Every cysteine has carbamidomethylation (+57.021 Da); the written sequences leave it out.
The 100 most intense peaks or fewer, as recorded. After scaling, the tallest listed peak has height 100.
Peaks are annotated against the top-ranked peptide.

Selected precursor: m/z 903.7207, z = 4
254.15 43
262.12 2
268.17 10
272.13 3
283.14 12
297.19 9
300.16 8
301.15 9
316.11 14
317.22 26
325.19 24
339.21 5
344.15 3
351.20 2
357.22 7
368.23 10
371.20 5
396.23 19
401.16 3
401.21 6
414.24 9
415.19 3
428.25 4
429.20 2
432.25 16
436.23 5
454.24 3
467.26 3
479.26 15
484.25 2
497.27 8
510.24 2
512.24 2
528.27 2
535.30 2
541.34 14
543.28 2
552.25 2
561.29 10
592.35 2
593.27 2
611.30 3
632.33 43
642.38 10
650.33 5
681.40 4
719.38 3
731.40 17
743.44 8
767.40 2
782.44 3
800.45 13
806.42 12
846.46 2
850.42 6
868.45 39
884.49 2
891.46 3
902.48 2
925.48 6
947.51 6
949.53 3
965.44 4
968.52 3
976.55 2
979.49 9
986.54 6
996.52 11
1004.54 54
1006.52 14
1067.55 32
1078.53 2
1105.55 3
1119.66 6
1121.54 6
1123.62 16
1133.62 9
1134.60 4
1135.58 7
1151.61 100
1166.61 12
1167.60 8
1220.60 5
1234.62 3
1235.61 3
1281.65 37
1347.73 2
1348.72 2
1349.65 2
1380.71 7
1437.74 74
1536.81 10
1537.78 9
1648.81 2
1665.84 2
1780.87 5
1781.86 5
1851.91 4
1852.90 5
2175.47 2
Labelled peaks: 317.22 -> y3; 432.25 -> y4; 561.29 -> y5; 632.33 -> y6; 731.40 -> y7; 868.45 -> y8; 996.52 -> y9; 1067.55 -> y10; 1166.61 -> y11; 1281.65 -> y12; 1380.71 -> y13; 1437.74 -> y14; 719.38 -> y14(2+); 1536.81 -> y15; 1665.84 -> y16; 1780.87 -> y17; 1851.91 -> y18; 357.22 -> b3; 428.25 -> b4; 541.34 -> b5; 642.38 -> b6; 743.44 -> b7; 800.45 -> b8; 947.51 -> b9; 1004.54 -> b10; 1151.61 -> b11; 1347.73 -> b13; 414.24 -> y4-H2O; 543.28 -> y5-H2O; 979.49 -> y9-NH3; 1648.81 -> y16-NH3; 339.21 -> b3-H2O; 782.44 -> b8-H2O; 986.54 -> b10-H2O; 1133.62 -> b11-H2O; 1134.60 -> b11-NH3; 976.55 -> a10; 1123.62 -> a11; 254.15 -> int(PVG); 262.12 -> int(GFG); 272.13 -> int(GVD); 300.16 -> int(LDA); 301.15 -> int(GAAT); 316.11 -> int(ADE); 325.19 -> int(PVGA); 344.15 -> int(DEV); 371.20 -> int(VGVD); 396.23 -> int(PVGAA); 429.20 -> int(LADE); 436.23 -> int(VAQH); 497.27 -> int(PVGAAT); 1781.86 -> y17+i
Leading candidate: KLDALTTGFGFPVGAATLADEVGVDVAQHVAEDLGK - very high
Modified residues: none; Chemical formula: C161H255N41O53; Calculated monoisotopic mass: 3610.8519 Da; Cleavages seen: 26 of 35; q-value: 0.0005; Protein's organism: Mus musculus; Residues the ladder does not order: K1-D3, P12-V13, G14-L18, L34-K36

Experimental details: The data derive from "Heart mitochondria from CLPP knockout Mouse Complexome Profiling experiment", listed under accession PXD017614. Sample source (organism): Mus musculus. The sample: material: heart mitochondria; extract: digitonin, BN-PAGE gel slices. Protein cleavage by trypsin. The measurements were made on Q Exactive. Fragment m/z values are singly charged equivalents where a charge could be assigned, and as recorded otherwise.